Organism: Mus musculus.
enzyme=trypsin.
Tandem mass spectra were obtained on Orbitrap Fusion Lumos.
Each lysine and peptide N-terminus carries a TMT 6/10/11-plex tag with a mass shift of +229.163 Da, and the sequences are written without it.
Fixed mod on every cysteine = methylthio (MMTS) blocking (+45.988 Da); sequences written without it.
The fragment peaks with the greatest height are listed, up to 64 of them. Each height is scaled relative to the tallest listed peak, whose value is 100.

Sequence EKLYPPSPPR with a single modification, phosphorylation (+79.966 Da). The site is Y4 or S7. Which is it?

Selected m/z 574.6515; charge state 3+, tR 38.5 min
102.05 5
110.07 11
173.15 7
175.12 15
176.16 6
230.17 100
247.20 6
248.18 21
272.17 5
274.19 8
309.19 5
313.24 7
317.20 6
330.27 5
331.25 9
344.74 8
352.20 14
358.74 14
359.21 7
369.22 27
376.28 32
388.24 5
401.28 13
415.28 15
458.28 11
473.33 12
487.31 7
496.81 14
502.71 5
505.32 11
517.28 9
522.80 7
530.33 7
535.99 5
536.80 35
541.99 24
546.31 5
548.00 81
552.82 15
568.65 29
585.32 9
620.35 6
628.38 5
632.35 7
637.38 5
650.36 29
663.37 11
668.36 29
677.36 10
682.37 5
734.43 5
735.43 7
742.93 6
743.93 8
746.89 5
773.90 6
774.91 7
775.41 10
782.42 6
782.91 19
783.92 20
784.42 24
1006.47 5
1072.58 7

The ion evidence from b4++ at 536.80, b5++ at 585.32 and y6 at 650.36 matches a modified Y4 and not a modification on S7. Modified at Y4: EKLY[Phospho]PPSPPR.

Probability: 0.99
Peak identities:
- Imm-E, 102.05
- y1, 175.12
- whole tag, 230.17
- y2, 272.17
- y3-NH3, 352.20
- b2++, 358.74
- b1, 359.21
- y3, 369.22
- b3++, 415.28
- b4++, 536.80
- prec-H3PO4+++, 541.99
- prec-H2O+++, 568.65
- b5++, 585.32
- y6-H2O, 632.35
- y6, 650.36
- b7-H2O++, 668.36
- b7++, 677.36
- y9++, 682.37
- y8, 1006.47
- b4, 1072.58